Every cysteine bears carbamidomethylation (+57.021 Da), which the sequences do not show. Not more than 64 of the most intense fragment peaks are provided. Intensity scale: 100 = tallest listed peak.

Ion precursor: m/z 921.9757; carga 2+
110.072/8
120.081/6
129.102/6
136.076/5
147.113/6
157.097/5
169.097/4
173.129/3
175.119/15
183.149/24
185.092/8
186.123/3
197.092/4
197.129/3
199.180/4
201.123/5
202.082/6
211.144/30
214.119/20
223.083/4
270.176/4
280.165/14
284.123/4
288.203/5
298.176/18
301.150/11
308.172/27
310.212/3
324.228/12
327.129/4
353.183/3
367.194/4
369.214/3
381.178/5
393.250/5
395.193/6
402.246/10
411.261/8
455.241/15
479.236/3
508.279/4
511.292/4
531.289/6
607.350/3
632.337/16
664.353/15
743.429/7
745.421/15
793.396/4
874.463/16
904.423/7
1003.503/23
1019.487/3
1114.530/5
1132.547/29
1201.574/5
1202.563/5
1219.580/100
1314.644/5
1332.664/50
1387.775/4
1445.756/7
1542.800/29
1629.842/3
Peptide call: VNSPLLSEEELTENLR 99%
Modifications: none; Chemical formula: C78H131N21O30; Monoisotopic mass: 1841.9371 Da; Matched intensity: 76%; Bond coverage: 14 of 15; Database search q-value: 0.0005; Order taken from the database: V1-N2
Explained peaks: SP-CO internal 157.097; LS-CO internal 173.129; y1 175.119; PL-CO internal 183.149; SP internal 185.092; a2 186.123; b2-NH3 197.092; LS internal 201.123; NS internal 202.082; PL internal 211.144; b2 214.119; SPL-H2O internal 280.165; b3-NH3 284.123; y2 288.203; SPL internal 298.176; b3 301.150; PLL internal 324.228; b4-NH3 381.178; y3 402.246; SPLL internal 411.261; b5 511.292; y4 531.289; b6-NH3 607.350; y5 632.337; y6 745.421; y7 874.463; y8 1003.503; y9-H2O 1114.530; y9 1132.547; y10-H2O 1201.574; y10-NH3 1202.563; y10 1219.580; y11-H2O 1314.644; y11 1332.664; y12 1445.756; y13 1542.800; y14 1629.842

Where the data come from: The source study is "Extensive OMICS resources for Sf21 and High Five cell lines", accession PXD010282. Species in the dataset: Spodoptera frugiperda and Trichoplusia ni. Enzyme used for proteolysis: trypsin. Fragments with a clear isotope pattern were recalculated as singly charged ions.